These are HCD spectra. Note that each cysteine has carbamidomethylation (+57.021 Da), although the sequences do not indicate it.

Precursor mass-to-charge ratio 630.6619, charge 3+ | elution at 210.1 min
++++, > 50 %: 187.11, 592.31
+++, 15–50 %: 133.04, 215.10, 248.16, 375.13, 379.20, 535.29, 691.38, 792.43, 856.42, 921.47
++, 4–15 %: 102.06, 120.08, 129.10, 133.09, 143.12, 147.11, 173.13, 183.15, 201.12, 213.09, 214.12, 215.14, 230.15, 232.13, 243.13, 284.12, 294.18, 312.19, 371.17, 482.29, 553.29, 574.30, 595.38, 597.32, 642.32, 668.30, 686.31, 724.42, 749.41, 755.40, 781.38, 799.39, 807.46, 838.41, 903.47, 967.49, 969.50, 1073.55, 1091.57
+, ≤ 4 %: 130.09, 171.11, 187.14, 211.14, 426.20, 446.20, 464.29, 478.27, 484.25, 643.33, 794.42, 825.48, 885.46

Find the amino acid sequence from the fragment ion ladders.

The precursor at m/z 630.6619 with charge 3+ has a neutral mass of 1888.964 Da.

For the y series, read from the C-terminus and start from water plus a proton (19.018):
y1 147.11: +128.09 = K
y2 248.16: +101.05 = T
y3 379.20: +131.04 = M
y4 478.27: +99.07 = V
y5 535.29: +57.02 = G
y6 592.31: +57.02 = G
y7 691.38: +99.07 = V
y8 792.43: +101.05 = T
y9 921.47: +129.04 = E
y11 1091.57: +170.10 = a gap that may be A + V, or G + L/I (this step gives no order)
Going from the last y ion to the whole peptide (MH+): 798.40 = a gap that this step does not resolve

b series | from N-terminus | start H+ (1.007):
b2 215.10: +214.09 = a gap that may be D + V (this step gives no order)
b3 375.13: +160.03 = C(+57.02)
b? 686.31: +311.18 = a gap that this step does not resolve
b? 799.39: +113.08 = L/I
b? 856.42: +57.03 = G
b? 969.50: +113.08 = L/I

What the steps support is (214.09 Da)C(311.18 Da)LGLETVGGVMTK; they leave the rest open. Read L as L or I.

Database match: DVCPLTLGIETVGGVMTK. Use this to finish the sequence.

214.09: DV, 214.095 by calculation
311.18: PLT, 311.185 by calculation
Total: 1888.964 Da calculated, 1888.964 Da from the precursor.

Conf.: 0.99
Annotated peaks: 102.06 imm E | 129.10 y1-H2O | 130.09 y1-NH3 | 133.04 imm C(cam) | 143.12 internal LG-CO | 147.11 y1 | 171.11 internal LG | 173.13 internal TV-CO | 183.15 internal PL-CO | 187.11 a2 | 187.14 internal LT-CO | 201.12 internal TV | 211.14 internal PL | 214.12 internal VGG | 215.10 b2 | 215.14 internal LT | 230.15 y2-H2O | 243.13 internal IE | 248.16 y2 | 294.18 internal PLT-H2O | 312.19 internal PLT | 371.17 internal CPL | 375.13 b3 | 379.20 y3 | 478.27 y4 | 482.29 internal PLTLG | 535.29 y5 | 574.30 y6-H2O | 592.31 y6 | 595.38 internal PLTLGI | 668.30 b6-H2O | 686.31 b6 | 691.38 y7 | 749.41 y15-H2O^2+ | 781.38 b7-H2O | 792.43 y8 | 799.39 b7 | 838.41 b8-H2O | 856.42 b8 | 903.47 y9-H2O | 921.47 y9 | 969.50 b9 | 1073.55 y11-H2O | 1091.57 y11